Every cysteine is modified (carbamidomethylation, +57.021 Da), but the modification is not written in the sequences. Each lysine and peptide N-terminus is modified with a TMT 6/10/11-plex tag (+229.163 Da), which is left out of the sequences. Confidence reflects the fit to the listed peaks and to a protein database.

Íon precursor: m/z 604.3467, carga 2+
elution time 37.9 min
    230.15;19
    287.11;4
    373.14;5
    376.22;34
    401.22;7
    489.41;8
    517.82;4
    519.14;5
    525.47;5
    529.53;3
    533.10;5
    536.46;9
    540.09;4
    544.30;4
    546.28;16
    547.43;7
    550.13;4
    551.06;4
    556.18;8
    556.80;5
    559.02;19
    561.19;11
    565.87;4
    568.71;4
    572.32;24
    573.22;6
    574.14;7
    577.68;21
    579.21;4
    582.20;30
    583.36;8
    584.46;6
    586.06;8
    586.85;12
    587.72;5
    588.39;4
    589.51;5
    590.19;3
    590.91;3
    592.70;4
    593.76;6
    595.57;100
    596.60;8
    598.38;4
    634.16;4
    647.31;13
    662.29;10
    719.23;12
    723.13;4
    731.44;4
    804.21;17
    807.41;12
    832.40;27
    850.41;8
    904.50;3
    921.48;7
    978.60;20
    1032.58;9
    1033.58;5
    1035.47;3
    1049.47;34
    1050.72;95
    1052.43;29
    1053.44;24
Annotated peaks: 595.57 [parent-H2O++]; 376.22 [y1]; 832.40 [b6]; 546.28 [y3]; 647.31 [y4]; 719.23 [b5]; 807.41 [y5]; 561.19 [b3]; 662.29 [b4]; 489.41 [y2]; 547.43 [y3 iso1]; 401.22 [b2]; 921.48 [y6]; 373.14 [a2]; 287.11 [b1]; 544.30 [b3-NH3]; 904.50 [y6-NH3]
Suggested sequence: GNCTGIK 99%
Mods: only the fixed ones | Formula: C45[13C]8H92N12[15N]2O15S | Explained intensity: 35% | Cleavages seen: 6 of 6 | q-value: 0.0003 | Neutral mass: 1206.679 Da | Cleavage: one end was not made by the enzyme

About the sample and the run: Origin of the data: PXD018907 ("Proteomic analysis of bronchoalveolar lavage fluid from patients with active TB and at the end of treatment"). Sample from Homo sapiens. Recorded for this sample: material: bronchoalveolar lavage fluid supernatant; mixed groups: active TB pretreatment and end of treatment in one TMT set; extract: albumin and IgG depleted, C18 StageTip fractionated peptides; fraction: fraction 5. Enzyme used for proteolysis: trypsin. Fragment spectra were generated by CID and measured on Orbitrap Fusion Lumos. Fragment m/z values are accurate only to about 0.5.